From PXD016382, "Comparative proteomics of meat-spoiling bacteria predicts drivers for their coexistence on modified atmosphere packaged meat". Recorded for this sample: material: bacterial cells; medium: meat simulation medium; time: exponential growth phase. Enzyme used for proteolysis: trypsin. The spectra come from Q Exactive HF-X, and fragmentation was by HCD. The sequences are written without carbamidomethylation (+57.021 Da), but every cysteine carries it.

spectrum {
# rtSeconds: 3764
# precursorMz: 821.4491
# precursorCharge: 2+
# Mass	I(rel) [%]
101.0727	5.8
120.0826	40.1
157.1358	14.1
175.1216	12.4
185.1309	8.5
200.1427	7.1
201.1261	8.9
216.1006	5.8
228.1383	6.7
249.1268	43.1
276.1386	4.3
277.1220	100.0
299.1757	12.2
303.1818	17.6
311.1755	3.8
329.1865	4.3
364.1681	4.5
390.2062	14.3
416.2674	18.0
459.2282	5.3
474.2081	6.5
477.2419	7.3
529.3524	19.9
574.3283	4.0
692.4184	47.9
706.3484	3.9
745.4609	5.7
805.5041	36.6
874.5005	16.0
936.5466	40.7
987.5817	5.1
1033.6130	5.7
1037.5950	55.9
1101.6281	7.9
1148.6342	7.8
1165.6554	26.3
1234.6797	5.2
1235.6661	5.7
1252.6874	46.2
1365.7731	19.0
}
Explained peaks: 101.0727 = Imm-Q, 120.0826 = Imm-F, 175.1216 = y1, 201.1261 = int. LS, 216.1006 = int. SQ, 249.1268 = a2, 277.1220 = b2, 303.1818 = y2, 311.1755 = int. LSQ-H2O, 329.1865 = int. LSQ, 390.2062 = b3, 416.2674 = y3, 459.2282 = b4-H2O, 477.2419 = b4, 529.3524 = y4, 574.3283 = y9-H2O^2, 692.4184 = y5, 706.3484 = b6, 805.5041 = y6, 936.5466 = y7, 1037.5950 = y8, 1148.6342 = y9-NH3, 1165.6554 = y9, 1234.6797 = y10-H2O, 1235.6661 = y10-NH3, 1252.6874 = y10, 1365.7731 = y11
Assignment: FELSQTMIYLIQR, almost certain
Modifications: none; Molecular formula: C75H120N18O21S; Theoretical neutral mass: 1640.8596 Da; Error: +14.6 ppm; Intensity explained: 85%; Cleavages seen: 11 of 12; Protein: bis(5'-nucleosyl)-tetraphosphatase (symmetrical) (yqeK, A0A1D2LGG1); Protein positions: 155-167